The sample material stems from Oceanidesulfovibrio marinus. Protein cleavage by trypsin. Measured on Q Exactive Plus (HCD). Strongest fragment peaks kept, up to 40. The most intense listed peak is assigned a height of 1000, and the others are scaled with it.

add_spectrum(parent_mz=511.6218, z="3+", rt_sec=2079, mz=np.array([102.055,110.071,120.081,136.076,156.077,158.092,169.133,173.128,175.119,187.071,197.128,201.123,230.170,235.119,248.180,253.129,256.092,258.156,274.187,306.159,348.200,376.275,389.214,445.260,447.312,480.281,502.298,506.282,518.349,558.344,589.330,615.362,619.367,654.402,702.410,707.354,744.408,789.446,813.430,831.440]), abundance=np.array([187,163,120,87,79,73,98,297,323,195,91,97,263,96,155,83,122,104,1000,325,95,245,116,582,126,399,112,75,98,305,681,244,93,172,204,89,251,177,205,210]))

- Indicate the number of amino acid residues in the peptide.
  Residues: 12.

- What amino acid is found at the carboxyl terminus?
  R = arginine.

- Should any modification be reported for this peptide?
  Yes, specifically a TMT 6/10/11-plex tag on the N-terminus.

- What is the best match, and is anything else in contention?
  [TMT6plex]-SQIGESISLDVR (99%)

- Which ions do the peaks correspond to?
    102.055 imm E
  158.092 y1-NH3
  173.128 internal SI-CO
  175.119 y1
  187.071 internal GE
  201.123 internal SI
  230.170 tag ion
  274.187 y2
  389.214 y3
  445.260 b2
  502.298 y4
  558.344 b3
  589.330 y5
  615.362 b4
  702.410 y6
  744.408 b5
  789.446 y7
  813.430 b6-H2O
  831.440 b6

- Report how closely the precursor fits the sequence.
  Theory gives m/z 511.6209; the error is then +1.8 ppm.

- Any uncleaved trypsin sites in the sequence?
  Zero.

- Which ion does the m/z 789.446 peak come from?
  mz=789.446; ion=y7; description=the last 7 residues (SISLDVR), charge 1+

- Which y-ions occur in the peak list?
  y1, y2, y3, y4, y5, y6 and y7.